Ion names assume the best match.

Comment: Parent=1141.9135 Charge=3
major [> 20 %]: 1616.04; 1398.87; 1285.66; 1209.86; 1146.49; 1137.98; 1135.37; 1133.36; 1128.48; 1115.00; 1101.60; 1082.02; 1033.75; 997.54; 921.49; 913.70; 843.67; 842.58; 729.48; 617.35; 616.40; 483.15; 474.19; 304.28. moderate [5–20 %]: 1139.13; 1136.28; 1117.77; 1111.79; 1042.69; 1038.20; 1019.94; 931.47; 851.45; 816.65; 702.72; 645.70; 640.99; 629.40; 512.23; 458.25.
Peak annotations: 304.28: y2 +ER; 474.19: y4 +AV; 616.40: y6 +AA; 729.48: y7 +I; 842.58: y8 +L; 913.70: y9 +A; 1042.69: y10 +E; 1285.66: y13 +GDA; 1616.04: y16 +SDQ; 629.40: b6; 997.54: b9 +PDR; 1209.86: b11 +VL; 617.35: y6 M+1
Match: VTADLEPDRVLVQTGDVSDQGDAEALIAAAVER
Confidence in the match: highly likely, 90%
Modifications: none | Mass error: +0.6 ppm | Share of listed intensity explained: 33% | Bonds covered: 12 of 32

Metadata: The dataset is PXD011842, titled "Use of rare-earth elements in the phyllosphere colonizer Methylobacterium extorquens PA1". Sample origin: Methylorubrum extorquens PA1. Conditions of this sample: strain: PA1; material: bacterial cells; setting: in planta (Arabidopsis thaliana phyllosphere). The digesting enzyme was trypsin. Spectra were recorded on Orbitrap Fusion using HCD fragmentation. Fragments were measured at unit resolution, so match them within 0.5 m/z.